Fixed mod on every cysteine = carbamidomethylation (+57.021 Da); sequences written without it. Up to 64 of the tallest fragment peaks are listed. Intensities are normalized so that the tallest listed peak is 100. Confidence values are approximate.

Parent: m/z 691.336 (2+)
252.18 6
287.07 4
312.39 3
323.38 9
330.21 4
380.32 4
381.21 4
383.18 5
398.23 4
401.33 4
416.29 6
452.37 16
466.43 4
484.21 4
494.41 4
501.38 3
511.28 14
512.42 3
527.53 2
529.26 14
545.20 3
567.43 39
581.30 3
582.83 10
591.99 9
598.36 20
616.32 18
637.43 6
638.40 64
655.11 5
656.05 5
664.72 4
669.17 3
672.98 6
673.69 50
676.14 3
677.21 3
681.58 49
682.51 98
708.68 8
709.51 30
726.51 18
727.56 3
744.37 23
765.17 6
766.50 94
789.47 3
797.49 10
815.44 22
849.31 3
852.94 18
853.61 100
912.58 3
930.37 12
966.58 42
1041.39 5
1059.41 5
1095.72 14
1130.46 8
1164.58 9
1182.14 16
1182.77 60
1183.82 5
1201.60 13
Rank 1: AQSELSGAADEAAR[+6.0201], probability 99%
Molecular formula: C48[13C]6H90N18O24; Theoretical neutral mass: 1380.6577 Da; Explained intensity: 83%; Bonds covered: 12 of 13; Observed mass: 1380.657 Da; Residues the ladder does not order: A1-Q2
Matched peaks: 252.18 [y(2)], 287.07 [b(3)], 323.38 [y(3)], 398.23 [b(4)-H2O], 416.29 [b(4)], 452.37 [y(4)], 501.38 [a(5)], 511.28 [b(5)-H2O], 529.26 [b(5)], 567.43 [y(5)], 582.83 [y(12)-H2O^2], 591.99 [y(12)^2], 598.36 [b(6)-H2O], 616.32 [b(6)], 638.40 [y(6)], 673.69 [b(7)], 682.51 [prec-H2O^2], 709.51 [y(7)], 726.51 [b(8)-H2O], 727.56 [b(8)-H2O 13C], 744.37 [b(8)], 766.50 [y(8)], 797.49 [b(9)-H2O], 815.44 [b(9)], 853.61 [y(9)], 912.58 [b(10)-H2O], 930.37 [b(10)], 966.58 [y(10)], 1041.39 [b(11)-H2O], 1059.41 [b(11)], 1095.72 [y(11)], 1130.46 [b(12)], 1164.58 [y(12)-H2O], 1182.77 [y(12)], 1183.82 [y(12) 13C], 1201.60 [b(13)]

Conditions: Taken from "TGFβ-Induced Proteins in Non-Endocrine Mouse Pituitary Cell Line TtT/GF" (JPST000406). Taxonomy: Mus musculus. Experimental condition: strain: TtT/GF; material: cultured cells; silac mix: vehicle (light) and TGFβ (heavy); fraction: fraction 2. Digested with trypsin. What were the spectra measured on? LTQ Orbitrap. The fragment scans are low resolution (about ±0.5 m/z).